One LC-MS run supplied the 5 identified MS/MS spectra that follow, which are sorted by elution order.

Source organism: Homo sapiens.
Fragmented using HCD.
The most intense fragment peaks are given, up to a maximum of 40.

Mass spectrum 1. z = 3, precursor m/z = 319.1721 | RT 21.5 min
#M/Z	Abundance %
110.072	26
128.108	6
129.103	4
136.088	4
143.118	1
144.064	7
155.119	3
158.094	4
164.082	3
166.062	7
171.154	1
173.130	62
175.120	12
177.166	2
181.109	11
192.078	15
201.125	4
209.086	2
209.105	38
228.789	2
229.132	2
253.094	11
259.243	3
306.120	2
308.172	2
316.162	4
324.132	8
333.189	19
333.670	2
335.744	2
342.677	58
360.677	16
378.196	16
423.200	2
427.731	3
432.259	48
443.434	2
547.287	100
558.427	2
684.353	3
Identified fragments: 175.12 y1, 333.19 y3, 432.26 y4, 547.29 y5, 684.35 y6, 342.68 y6^2, 228.79 y6^3, 378.20 y7^2, 427.73 y8^2, 201.13 b2, 158.09 y1-NH3, 229.13 y2-NH3, 316.16 y3-NH3, 333.67 y6-H2O^2, 173.13 a2, 181.11 AH-CO internal, 209.11 AH internal, 253.09 HD internal, 308.17 VAH internal, 324.13 AHD internal, 423.20 VAHD internal, 110.07 imm(H)
Best hit: TVAHDVSAR
Chance of being right: 99%
Precursor mass error: +6.5 ppm

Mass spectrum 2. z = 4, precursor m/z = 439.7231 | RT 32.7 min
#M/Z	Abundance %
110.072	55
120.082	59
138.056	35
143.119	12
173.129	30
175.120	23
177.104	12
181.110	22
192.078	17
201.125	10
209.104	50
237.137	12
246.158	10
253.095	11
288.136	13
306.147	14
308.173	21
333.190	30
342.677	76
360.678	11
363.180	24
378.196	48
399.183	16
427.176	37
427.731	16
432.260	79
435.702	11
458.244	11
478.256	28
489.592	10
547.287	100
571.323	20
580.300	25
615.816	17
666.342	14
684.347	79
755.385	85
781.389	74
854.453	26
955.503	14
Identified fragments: 175.12 y1, 246.16 y2, 333.19 y3, 432.26 y4, 547.29 y5, 684.35 y6, 342.68 y6^2, 755.39 y7, 378.20 y7^2, 854.45 y8, 427.73 y8^2, 955.50 y9, 478.26 y9^2, 580.30 y11^2, 615.82 y12^2, 489.59 y14^3, 427.18 b4, 666.34 y6-H2O, 363.18 b4-CH4SO, 399.18 a4, 173.13 TV-CO internal, 181.11 AH-CO internal, 201.13 TV internal, 209.10 AH internal, 237.14 HV internal, 253.10 HD internal, 288.14 GFT-H2O internal, 306.15 GFT internal, 308.17 AHV internal, 110.07 imm(H), 120.08 imm(F)
Best hit: AM[Oxidation]AHVAGFTVAHDVSAR
Chance of being right: 99%
Precursor mass error: +6.3 ppm

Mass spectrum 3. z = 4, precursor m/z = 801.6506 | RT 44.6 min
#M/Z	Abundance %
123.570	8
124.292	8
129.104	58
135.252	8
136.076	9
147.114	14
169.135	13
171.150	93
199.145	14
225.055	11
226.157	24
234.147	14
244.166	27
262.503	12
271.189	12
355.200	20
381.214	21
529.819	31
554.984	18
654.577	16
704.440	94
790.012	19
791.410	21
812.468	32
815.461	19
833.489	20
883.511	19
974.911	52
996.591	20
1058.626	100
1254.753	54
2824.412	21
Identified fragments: 147.11 y1, 234.15 y2, 381.21 y3, 704.44 y6, 833.49 y7, 1058.63 y9, 529.82 y9^2, 1254.75 y11, 129.10 y1-H2O, 815.46 y7-H2O, 226.16 PK internal, 355.20 PKE internal, 136.08 imm(Y)
Best hit: VC[Carbamidomethyl]VGM[Oxidation]NYVDHC[Carbamidomethyl]KEQNVPVPKEPIIFSK
Chance of being right: 85%
Could also be: another sequence or form (prob. 15%)
Precursor mass error: +3.7 ppm

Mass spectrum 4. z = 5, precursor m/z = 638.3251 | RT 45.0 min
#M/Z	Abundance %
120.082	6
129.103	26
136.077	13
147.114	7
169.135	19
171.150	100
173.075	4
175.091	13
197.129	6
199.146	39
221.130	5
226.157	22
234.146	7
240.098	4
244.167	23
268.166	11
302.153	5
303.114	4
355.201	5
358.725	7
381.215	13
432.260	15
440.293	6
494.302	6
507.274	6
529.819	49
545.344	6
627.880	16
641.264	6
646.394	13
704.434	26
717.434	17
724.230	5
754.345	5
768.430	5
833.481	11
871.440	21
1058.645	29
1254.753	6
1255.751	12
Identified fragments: 147.11 y1, 234.15 y2, 381.22 y3, 494.30 y4, 704.43 y6, 833.48 y7, 529.82 y9^2, 1254.75 y11, 627.88 y11^2, 129.10 y1-H2O, 303.11 GMN internal, 355.20 PKE internal, 120.08 imm(F), 136.08 imm(Y)
Best hit: VC[Carbamidomethyl]VGMNYVDHC[Carbamidomethyl]KEQNVPVPKEPIIFSK
Chance of being right: 85%
Could also be: another sequence or form (prob. 15%)
Precursor mass error: +7.1 ppm

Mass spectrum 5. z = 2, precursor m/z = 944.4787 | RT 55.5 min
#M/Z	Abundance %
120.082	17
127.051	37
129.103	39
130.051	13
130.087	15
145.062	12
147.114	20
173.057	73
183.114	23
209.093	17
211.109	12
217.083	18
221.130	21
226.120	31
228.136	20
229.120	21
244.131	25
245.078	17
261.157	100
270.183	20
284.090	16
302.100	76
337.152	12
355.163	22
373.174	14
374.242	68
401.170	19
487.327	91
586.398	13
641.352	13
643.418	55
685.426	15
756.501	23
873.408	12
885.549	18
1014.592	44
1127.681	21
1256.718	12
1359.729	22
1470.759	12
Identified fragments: 147.11 y1, 261.16 y2, 374.24 y3, 487.33 y4, 586.40 y5, 643.42 y6, 756.50 y7, 885.55 y8, 1014.59 y9, 1127.68 y10, 1256.72 y11, 245.08 b2, 129.10 y1-H2O, 130.09 y1-NH3, 244.13 y2-NH3, 217.08 a2, 211.11 EV-H2O internal, 228.14 VQ internal, 229.12 EV internal, 270.18 LGV internal
Best hit: DEVQC[Carbamidomethyl]EIEELGVIINK
Chance of being right: 99%
Precursor mass error: +7.0 ppm